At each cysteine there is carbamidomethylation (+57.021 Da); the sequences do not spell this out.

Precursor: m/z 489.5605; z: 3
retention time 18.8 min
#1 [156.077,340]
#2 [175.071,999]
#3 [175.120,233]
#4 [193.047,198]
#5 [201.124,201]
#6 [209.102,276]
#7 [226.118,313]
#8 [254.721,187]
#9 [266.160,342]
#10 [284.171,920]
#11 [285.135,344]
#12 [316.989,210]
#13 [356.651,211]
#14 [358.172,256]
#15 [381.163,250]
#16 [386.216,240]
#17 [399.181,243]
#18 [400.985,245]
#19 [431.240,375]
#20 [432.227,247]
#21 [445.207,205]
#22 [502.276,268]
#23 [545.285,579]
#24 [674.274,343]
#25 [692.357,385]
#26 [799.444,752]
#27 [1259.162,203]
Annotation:
284.17  y(2)
431.24  y(3)
545.29  y(4)
692.36  y(5)
445.21  b(4)
674.27  b(6)
266.16  y(2)-H2O
175.07  a(2)
285.14  int. FH
358.17  int. NKD
399.18  int. NFH
Leading candidate: DSNKDNTFNFHK (very strong)
Modifications: none; Elemental formula: C63H91N19O22; Calculated monoisotopic mass: 1465.6586 Da; Matched intensity: 53%; Bond coverage: 6 of 11; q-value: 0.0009; Precursor neutral mass: 1465.660 Da

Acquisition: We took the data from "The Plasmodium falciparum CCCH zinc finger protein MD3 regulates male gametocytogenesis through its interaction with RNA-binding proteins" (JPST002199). BioID proximity labelling in gametocytes, streptavidin enrichment of biotinylated proteins, then LC-MS/MS proteomics. Sample conditions: organism: Plasmodium falciparum. Peptides were generated by digestion with trypsin. Fragmentation used: HCD.